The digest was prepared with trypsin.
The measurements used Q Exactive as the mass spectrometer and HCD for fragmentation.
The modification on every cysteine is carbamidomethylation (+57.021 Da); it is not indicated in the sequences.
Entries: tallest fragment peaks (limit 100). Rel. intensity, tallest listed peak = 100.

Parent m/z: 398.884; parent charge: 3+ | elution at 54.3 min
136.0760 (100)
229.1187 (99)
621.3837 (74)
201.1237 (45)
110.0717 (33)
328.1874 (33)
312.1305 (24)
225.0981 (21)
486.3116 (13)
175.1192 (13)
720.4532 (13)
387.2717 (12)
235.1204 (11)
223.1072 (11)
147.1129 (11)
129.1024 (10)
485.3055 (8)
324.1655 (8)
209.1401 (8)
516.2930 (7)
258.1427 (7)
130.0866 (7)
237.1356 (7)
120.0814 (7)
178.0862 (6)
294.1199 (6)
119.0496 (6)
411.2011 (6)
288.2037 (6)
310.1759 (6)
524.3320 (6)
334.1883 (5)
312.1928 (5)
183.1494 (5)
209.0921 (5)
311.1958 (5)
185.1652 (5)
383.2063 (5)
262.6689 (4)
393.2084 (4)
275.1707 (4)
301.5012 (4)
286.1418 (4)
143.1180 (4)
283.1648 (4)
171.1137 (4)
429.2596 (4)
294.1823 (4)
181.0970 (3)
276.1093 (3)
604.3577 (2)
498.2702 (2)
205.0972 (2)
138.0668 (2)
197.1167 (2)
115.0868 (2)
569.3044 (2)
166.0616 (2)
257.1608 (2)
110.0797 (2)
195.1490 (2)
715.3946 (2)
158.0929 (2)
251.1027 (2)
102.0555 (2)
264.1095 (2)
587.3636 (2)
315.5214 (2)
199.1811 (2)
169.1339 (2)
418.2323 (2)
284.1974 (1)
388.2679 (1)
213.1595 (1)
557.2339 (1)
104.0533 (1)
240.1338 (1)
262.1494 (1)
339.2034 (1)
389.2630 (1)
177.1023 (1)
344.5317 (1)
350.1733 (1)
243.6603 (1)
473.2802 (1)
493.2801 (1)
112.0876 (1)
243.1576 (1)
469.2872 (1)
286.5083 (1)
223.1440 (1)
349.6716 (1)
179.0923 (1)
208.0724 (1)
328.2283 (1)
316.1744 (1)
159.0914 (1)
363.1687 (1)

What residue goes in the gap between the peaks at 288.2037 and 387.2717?
The spacing comes out at 99.0680. That corresponds to valine (V), residue mass 99.0684.

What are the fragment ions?
imm H = 110.0717, imm R-NH3 = 112.0876, imm Y = 136.0760, y1-NH3 = 158.0929, y1 = 175.1192, a2 = 223.1072, b2 = 251.1027, y4^2 = 262.6689, y7^3 = 286.5083, y2 = 288.2037, SSH-H2O internal = 294.1199, y5^2 = 311.1958, SSH internal = 312.1305, y8^3 = 315.5214, SHV internal = 324.1655, HVP internal = 334.1883, y9^3 = 344.5317, y3 = 387.2717, p-NH3^3 = 393.2084, SSHV internal = 411.2011, y7^2 = 429.2596, y9^2 = 516.2930, y4 = 524.3320, y5-NH3 = 604.3577, y5 = 621.3837, y6 = 720.4532

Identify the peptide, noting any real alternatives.
YSSHVPHVLR (very strong, 99%)